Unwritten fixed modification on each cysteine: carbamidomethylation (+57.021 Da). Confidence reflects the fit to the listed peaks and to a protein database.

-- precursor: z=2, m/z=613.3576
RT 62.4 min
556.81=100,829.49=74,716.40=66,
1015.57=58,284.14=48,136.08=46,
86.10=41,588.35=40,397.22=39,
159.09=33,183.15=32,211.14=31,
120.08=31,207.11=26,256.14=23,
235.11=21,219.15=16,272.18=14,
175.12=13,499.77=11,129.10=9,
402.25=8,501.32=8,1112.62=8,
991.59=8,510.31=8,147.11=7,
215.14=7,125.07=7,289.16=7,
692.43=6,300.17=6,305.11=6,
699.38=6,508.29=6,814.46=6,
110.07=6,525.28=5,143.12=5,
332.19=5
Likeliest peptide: LPWLQSVLNR
Confidence: 99%
PTMs: none
Formula: C57H92N16O14
Backbone bonds with an ion: 9 of 9
Protein match: Inter-alpha-trypsin inhibitor heavy chain H4-like (PSYICH_LOCUS14615, A0A9P0D959)
Residues: 782-791
Species: Psylliodes chrysocephalus
Precursor neutral mass: 1224.701 Da
Order taken from the database: none
Fragment annotation:
imm L/I 86.10
imm W 159.09
y1 175.12
a2 183.15
b2 211.14
internal PW-CO 256.14
internal PW 284.14
y2 289.16
b3 397.22
y3 402.25
y8-NH3^2+ 499.77
y4 501.32
y8^2+ 508.29
b4 510.31
internal PWLQ 525.28
y9^2+ 556.81
y5 588.35
y6-NH3 699.38
y6 716.40
y7 829.49
y8 1015.57
y9 1112.62

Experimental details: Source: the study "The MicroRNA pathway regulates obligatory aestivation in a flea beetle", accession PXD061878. The origin of the sample is Psylliodes chrysocephalus. The sample: material: whole body, adult females (pool of 4). Enzyme used for proteolysis: trypsin. Instrument used: Q Exactive. Fragmentation used: HCD.